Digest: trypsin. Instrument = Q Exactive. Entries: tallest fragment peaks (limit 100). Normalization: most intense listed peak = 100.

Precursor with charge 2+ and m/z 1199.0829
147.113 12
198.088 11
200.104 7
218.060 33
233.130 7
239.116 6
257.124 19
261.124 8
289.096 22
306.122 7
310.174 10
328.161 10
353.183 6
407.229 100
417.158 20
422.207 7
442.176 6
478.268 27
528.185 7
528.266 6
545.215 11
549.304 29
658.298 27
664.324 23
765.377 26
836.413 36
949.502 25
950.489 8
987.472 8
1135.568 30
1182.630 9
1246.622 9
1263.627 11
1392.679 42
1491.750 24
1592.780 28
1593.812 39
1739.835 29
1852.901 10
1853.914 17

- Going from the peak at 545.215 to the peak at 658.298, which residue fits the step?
  The gap amounts to 113.083; the matching residue is leucine or isoleucine (L/I) at residue mass 113.084.

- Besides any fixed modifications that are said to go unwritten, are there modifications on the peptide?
  Yes, carbamidomethylation on C2.

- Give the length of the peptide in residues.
  Length: 21 residues.

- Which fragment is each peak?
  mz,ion
147.11,y1
310.17,y2
407.23,y3
478.27,y4
549.30,y5
664.32,y6
765.38,y7
836.41,y8
949.50,y9
1135.57,y10
1263.63,y11
1392.68,y12
1491.75,y13
1592.78,y14
1739.84,y15
218.06,b2
289.10,b3
417.16,b4
545.22,b5
658.30,b6
1246.62,y11-NH3
528.19,b5-NH3
987.47,b9-H2O
200.10,internal-AQ
233.13,internal-PY-CO
257.12,internal-QQ
261.12,internal-PY
328.16,internal-AQQ

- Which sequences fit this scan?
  {"GC(+57.02)AQQLFTVEQWLATDAAPYK": "almost certain, 99%"}

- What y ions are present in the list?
  y1, y2, y3, y4, y5, y6, y7, y8, y9, y10, y11, y12, y13, y14 and y15.

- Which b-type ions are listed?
  b2, b3, b4, b5 and b6.

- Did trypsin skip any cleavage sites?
  It has none.